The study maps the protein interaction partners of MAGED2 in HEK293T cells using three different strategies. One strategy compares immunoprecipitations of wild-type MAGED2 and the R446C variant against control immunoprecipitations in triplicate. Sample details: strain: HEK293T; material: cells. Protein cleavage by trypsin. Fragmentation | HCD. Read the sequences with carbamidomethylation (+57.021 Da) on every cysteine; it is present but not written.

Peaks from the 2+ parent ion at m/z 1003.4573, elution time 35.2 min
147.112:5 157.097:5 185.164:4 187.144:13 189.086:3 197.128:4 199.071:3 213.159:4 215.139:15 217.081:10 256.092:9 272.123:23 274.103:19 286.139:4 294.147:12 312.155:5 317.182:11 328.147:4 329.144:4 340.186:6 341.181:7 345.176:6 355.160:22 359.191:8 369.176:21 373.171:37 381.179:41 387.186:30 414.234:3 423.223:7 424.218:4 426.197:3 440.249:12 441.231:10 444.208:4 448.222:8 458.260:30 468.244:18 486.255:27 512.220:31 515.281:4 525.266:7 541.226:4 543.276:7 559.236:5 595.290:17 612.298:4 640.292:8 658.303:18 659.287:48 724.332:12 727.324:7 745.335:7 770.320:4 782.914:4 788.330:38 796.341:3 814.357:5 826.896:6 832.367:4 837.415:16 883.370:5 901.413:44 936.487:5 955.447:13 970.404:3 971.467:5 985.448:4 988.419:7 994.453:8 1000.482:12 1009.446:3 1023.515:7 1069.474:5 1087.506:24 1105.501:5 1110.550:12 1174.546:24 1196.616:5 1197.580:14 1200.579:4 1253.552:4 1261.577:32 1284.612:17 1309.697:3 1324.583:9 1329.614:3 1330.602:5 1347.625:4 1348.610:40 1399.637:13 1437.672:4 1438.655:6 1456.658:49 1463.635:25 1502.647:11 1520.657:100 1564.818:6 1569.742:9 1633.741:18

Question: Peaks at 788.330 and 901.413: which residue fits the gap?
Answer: Observed 113.083, residue mass 113.084, matched to leucine or isoleucine (L/I).

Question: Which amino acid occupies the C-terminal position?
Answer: Lysine [K].

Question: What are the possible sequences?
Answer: VGDTLGDSSSSVLEFMSM(ox)K (confident)

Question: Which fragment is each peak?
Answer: 147.112: y1; 157.097: b2; 185.164: int VL-CO; 187.144: int TL-CO; 189.086: int DT-CO; 197.128: int TL-H2O; 199.071: int DT-H2O; 213.159: int VL; 215.139: int TL; 217.081: int DT; 256.092: int GDT-H2O; 272.123: b3; 274.103: int GDT; 286.139: int LGD; 294.147: y2; 317.182: y3-CH4SO; 345.176: a4; 355.160: b4-H2O; 373.171: b4; 381.179: y3; 387.186: int GDTL; 448.222: y4-CH4SO; 458.260: a5; 468.244: b5-H2O; 486.255: b5; 512.220: y4; 515.281: a6; 525.266: b6-H2O; 543.276: b6; 595.290: y5-CH4SO; 640.292: b7-H2O; 658.303: b7; 659.287: y5; 724.332: y6-CH4SO; 727.324: b8-H2O; 745.335: b8; 770.320: y6-H2O; 788.330: y6; 814.357: b9-H2O; 832.367: b9; 837.415: y7-CH4SO; 901.413: y7; 936.487: y8-CH4SO; 988.419: b11-H2O; 994.453: prec-H2O 2+; 1000.482: y8; 1023.515: y9-CH4SO; 1087.506: y9; 1105.501: b12; 1110.550: y10-CH4SO; 1174.546: y10; 1197.580: y11-CH4SO; 1200.579: b13-H2O; 1261.577: y11; 1284.612: y12-CH4SO; 1329.614: b14-H2O; 1330.602: y12-H2O; 1347.625: b14; 1348.610: y12; 1399.637: y13-CH4SO; 1456.658: y14-CH4SO; 1463.635: y13; 1502.647: y14-H2O; 1520.657: y14; 1569.742: y15-CH4SO; 1633.741: y15

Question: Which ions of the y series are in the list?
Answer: y1, y2, y3, y4, y5, y6, y7, y8, y9, y10, y11, y12, y13, y14 and y15.

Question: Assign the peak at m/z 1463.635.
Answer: The peak at m/z 1463.635 is the ion y13, which here means the last 13 residues (DSSSSVLEFMSMK), charge 1+.

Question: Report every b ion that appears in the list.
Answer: b2, b3, b4, b5, b6, b7, b8, b9, b12 and b14.